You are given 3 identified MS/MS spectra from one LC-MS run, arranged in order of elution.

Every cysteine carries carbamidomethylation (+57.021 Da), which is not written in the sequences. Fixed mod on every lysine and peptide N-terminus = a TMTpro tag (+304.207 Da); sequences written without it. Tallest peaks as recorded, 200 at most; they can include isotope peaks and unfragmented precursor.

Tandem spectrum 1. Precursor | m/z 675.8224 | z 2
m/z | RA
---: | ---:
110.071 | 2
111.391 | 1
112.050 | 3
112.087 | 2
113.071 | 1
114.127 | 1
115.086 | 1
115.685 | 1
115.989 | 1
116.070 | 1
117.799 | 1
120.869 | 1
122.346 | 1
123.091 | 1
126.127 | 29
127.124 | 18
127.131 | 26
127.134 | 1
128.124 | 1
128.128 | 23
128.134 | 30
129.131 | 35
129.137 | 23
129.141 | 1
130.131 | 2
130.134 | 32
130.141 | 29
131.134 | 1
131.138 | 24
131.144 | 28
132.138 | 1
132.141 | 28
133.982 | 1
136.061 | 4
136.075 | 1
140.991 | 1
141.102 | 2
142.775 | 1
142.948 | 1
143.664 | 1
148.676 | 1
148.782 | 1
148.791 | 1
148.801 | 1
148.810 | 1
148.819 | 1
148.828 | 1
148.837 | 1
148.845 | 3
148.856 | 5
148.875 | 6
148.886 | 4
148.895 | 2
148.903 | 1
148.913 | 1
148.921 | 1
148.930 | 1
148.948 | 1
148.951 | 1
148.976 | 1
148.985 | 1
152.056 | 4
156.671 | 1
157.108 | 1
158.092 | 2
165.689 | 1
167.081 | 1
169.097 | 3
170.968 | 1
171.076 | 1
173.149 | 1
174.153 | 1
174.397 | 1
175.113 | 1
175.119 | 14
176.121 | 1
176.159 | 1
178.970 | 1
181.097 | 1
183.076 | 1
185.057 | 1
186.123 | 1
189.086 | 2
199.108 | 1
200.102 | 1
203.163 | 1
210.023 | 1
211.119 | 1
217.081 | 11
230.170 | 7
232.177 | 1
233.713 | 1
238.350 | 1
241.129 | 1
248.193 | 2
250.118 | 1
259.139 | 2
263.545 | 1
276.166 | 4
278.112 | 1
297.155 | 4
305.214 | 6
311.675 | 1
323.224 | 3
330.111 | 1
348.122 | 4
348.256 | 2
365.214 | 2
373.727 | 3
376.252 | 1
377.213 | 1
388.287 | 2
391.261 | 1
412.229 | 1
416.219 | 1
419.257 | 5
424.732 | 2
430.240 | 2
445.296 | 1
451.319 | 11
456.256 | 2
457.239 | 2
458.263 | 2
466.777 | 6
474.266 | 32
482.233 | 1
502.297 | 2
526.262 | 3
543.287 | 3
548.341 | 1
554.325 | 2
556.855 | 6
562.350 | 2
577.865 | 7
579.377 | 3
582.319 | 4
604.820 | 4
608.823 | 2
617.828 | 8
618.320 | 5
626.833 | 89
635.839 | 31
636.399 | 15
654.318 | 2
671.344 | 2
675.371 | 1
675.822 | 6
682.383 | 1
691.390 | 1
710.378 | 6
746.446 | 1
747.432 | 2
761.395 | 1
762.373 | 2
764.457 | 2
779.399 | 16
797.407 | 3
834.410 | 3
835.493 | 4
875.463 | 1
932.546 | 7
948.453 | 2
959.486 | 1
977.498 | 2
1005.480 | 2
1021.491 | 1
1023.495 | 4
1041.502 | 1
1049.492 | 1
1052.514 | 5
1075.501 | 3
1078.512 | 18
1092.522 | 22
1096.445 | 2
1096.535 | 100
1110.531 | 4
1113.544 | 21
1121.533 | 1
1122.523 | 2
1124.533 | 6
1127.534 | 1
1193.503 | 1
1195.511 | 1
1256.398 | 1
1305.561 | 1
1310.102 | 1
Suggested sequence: NYQS[+79.9663]PTTR [0.99]
Precursor mass error: +0.1 ppm
Matched intensity: 53%
Bonds covered: 7 of 7
Peak annotations: [(175.119, "y(1)"), (276.166, "y(2)"), (377.213, "y(3)"), (474.266, "y(4)"), (419.257, "b(1)"), (582.319, "b(2)"), (710.378, "b(3)"), (157.108, "y(1)-18"), (158.092, "y(1)-17"), (259.139, "y(2)-17"), (456.256, "y(4)-18"), (457.239, "y(4)-17"), (543.287, "y(5)-98"), (671.344, "y(6)-98"), (834.410, "y(7)-98"), (779.399, "b(4)-98"), (977.498, "b(6)-98"), (391.261, "a(1)"), (554.325, "a(2)"), (682.383, "a(3)"), (626.833, "prec-98(2+)"), (675.822, "prec(2+)"), (112.087, "imm R-17"), (136.075, "imm Y"), (305.214, "cleaved tag"), (126.127, "reporter ion"), (127.124, "reporter ion"), (127.131, "reporter ion"), (127.134, "reporter ion"), (128.124, "reporter ion"), (128.128, "reporter ion"), (128.134, "reporter ion"), (129.131, "reporter ion"), (129.137, "reporter ion"), (129.141, "reporter ion"), (130.131, "reporter ion"), (130.134, "reporter ion"), (130.141, "reporter ion"), (131.134, "reporter ion"), (131.138, "reporter ion"), (131.144, "reporter ion"), (132.138, "reporter ion"), (132.141, "reporter ion"), (176.121, "y(1) isotope")]

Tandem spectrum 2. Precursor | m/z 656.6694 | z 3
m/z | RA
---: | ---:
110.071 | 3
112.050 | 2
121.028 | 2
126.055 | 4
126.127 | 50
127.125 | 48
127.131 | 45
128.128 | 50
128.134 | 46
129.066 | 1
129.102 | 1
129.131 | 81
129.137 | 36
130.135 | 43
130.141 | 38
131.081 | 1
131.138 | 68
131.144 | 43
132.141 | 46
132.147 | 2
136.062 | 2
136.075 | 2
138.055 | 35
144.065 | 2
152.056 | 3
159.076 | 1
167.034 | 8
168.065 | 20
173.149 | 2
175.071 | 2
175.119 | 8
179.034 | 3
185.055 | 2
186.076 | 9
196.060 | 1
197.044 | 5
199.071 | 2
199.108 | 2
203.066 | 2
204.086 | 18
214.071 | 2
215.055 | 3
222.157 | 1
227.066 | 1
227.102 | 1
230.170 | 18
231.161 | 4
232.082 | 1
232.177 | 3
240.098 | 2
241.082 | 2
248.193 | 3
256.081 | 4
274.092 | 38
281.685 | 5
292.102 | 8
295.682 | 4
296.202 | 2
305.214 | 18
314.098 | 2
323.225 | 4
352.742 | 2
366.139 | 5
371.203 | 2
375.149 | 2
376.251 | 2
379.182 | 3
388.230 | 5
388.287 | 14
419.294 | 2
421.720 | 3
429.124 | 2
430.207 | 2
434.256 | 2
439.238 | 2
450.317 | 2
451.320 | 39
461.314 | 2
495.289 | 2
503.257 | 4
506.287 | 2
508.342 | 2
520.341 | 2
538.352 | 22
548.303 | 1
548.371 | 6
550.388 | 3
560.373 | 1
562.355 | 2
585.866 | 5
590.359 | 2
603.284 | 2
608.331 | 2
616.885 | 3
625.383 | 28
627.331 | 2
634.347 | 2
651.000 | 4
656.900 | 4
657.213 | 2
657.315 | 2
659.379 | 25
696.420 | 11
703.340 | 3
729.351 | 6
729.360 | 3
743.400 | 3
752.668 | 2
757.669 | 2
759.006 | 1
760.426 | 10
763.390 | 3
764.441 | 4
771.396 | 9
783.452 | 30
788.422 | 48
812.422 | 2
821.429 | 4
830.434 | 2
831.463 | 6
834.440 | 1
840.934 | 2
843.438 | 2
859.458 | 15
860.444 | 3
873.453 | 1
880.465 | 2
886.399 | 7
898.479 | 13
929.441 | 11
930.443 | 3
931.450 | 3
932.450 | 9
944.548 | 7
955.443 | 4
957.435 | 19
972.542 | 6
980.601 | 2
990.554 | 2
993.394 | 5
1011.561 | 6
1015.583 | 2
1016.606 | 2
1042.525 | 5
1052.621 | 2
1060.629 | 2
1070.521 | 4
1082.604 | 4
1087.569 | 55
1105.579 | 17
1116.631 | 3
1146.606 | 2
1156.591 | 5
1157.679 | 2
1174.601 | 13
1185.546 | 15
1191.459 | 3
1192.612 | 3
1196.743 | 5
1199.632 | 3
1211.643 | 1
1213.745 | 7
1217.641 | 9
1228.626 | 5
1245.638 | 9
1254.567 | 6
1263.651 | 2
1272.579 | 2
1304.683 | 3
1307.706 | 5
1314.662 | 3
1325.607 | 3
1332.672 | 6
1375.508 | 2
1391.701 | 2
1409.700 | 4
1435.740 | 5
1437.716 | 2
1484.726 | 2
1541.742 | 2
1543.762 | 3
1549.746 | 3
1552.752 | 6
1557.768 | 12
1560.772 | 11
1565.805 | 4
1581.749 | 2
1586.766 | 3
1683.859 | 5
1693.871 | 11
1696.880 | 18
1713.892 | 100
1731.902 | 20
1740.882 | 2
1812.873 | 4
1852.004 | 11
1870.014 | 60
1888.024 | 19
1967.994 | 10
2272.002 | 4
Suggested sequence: RES[+79.9663]EALDSASSK [0.99]
Precursor mass error: +0.3 ppm
Matched intensity: 56%
Bonds covered: 11 of 11
Peak annotations: [(451.320, "y(1)"), (538.352, "y(2)"), (625.383, "y(3)"), (696.420, "y(4)"), (783.452, "y(5)"), (898.479, "y(6)"), (1011.561, "y(7)"), (506.287, "y(7)(2+)"), (1082.604, "y(8)"), (1211.643, "y(9)"), (461.314, "b(1)"), (231.161, "b(1)(2+)"), (590.359, "b(2)"), (295.682, "b(2)(2+)"), (379.182, "b(3)(2+)"), (886.399, "b(4)"), (957.435, "b(5)"), (1070.521, "b(6)"), (1185.546, "b(7)"), (1272.579, "b(8)"), (520.341, "y(2)-18"), (880.465, "y(6)-18"), (1409.700, "y(11)-98"), (659.379, "b(3)-98"), (788.422, "b(4)-98"), (859.458, "b(5)-98"), (972.542, "b(6)-98"), (1087.569, "b(7)-98"), (1174.601, "b(8)-98"), (1254.567, "b(8)-18"), (1245.638, "b(9)-98"), (1325.607, "b(9)-18"), (1332.672, "b(10)-98"), (729.360, "a(3)"), (929.441, "a(5)"), (1042.525, "a(6)"), (651.000, "prec-17(3+)"), (1967.994, "prec"), (305.214, "cleaved tag"), (126.127, "reporter ion"), (127.125, "reporter ion"), (127.131, "reporter ion"), (128.128, "reporter ion"), (128.134, "reporter ion"), (129.131, "reporter ion"), (129.137, "reporter ion"), (130.135, "reporter ion"), (130.141, "reporter ion"), (131.138, "reporter ion"), (131.144, "reporter ion"), (132.141, "reporter ion"), (132.147, "reporter ion"), (930.443, "a(5) isotope"), (931.450, "a(5) 2nd isotope")]

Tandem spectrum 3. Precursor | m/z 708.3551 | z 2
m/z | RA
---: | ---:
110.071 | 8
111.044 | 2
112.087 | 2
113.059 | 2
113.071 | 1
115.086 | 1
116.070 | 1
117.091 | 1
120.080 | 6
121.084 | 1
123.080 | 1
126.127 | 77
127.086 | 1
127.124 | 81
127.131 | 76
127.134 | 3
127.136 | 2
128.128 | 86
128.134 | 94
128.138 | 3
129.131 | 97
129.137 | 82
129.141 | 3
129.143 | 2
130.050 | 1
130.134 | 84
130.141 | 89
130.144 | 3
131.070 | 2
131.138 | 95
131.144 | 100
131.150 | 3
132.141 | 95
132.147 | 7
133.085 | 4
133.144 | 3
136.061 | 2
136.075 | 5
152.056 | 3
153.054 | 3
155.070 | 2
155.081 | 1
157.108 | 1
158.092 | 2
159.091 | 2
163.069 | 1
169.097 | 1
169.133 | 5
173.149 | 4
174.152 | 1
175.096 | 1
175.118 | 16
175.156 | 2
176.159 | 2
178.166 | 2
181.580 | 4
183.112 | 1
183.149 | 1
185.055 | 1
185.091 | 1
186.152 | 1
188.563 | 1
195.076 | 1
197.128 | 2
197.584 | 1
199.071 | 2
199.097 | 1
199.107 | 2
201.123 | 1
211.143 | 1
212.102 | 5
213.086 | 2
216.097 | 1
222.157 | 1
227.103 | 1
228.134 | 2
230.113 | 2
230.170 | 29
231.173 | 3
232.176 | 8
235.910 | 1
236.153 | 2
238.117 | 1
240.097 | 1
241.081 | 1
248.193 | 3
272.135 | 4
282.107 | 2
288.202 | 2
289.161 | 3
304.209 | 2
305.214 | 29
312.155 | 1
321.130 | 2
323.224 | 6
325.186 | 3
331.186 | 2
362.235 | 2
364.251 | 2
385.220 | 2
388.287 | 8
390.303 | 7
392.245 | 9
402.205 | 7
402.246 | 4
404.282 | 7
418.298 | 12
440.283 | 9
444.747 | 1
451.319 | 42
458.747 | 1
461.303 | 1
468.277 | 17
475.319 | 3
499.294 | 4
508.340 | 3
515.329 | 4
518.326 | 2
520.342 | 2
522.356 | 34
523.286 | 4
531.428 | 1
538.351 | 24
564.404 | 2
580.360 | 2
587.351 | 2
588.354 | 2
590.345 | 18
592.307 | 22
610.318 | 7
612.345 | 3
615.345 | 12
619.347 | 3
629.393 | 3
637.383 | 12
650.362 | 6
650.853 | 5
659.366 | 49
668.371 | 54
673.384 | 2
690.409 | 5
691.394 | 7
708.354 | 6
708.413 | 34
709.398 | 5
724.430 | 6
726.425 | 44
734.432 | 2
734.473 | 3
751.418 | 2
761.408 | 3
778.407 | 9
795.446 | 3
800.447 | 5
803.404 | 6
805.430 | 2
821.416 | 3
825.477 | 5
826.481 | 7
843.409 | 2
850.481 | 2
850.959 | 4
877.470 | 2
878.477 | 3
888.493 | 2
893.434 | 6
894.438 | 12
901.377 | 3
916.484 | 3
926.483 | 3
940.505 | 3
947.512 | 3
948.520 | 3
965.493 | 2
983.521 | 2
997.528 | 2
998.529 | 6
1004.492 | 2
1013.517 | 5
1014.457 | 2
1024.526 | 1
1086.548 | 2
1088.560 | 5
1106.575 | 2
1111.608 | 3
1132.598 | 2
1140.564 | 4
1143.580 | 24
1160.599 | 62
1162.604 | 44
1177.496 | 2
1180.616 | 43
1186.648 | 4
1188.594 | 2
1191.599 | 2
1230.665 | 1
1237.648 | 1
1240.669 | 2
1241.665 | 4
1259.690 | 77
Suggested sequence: SMS[+79.9663]PNLLNR [0.99]
Precursor mass error: -0.6 ppm
Matched intensity: 58%
Bonds covered: 7 of 8
Peak annotations: [(175.118, "y(1)"), (289.161, "y(2)"), (402.246, "y(3)"), (515.329, "y(4)"), (726.425, "y(6)"), (392.245, "b(1)"), (523.286, "b(2)"), (901.377, "b(5)"), (1014.457, "b(6)"), (157.108, "y(1)-18"), (158.092, "y(1)-17"), (272.135, "y(2)-17"), (385.220, "y(3)-17"), (612.345, "y(5)-17"), (795.446, "y(7)-98"), (926.483, "y(8)-98"), (592.307, "b(3)-98"), (803.404, "b(5)-98"), (916.484, "b(6)-98"), (364.251, "a(1)"), (659.366, "prec-98(2+)"), (708.354, "prec(2+)"), (112.087, "imm R-17"), (305.214, "cleaved tag"), (126.127, "reporter ion"), (127.124, "reporter ion"), (127.131, "reporter ion"), (127.134, "reporter ion"), (127.136, "reporter ion"), (128.128, "reporter ion"), (128.134, "reporter ion"), (128.138, "reporter ion"), (129.131, "reporter ion"), (129.137, "reporter ion"), (129.141, "reporter ion"), (129.143, "reporter ion"), (130.134, "reporter ion"), (130.141, "reporter ion"), (130.144, "reporter ion"), (131.138, "reporter ion"), (131.144, "reporter ion"), (131.150, "reporter ion"), (132.141, "reporter ion"), (132.147, "reporter ion"), (133.144, "reporter ion")]
Looks chimeric with: IGDTWSK/2 at m/z 707.91, with y(1) 451.319, b(2) 475.319, y(2) 538.351, b(3) 590.345, b(4) 691.394, y(3) 724.430, y(4) 825.477, b(5) 877.470, y(5) 940.505, y(6) 997.528

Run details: Sample source (organism): Mus musculus. The digestion used trypsin. Instrument for these spectra: Orbitrap Fusion Lumos.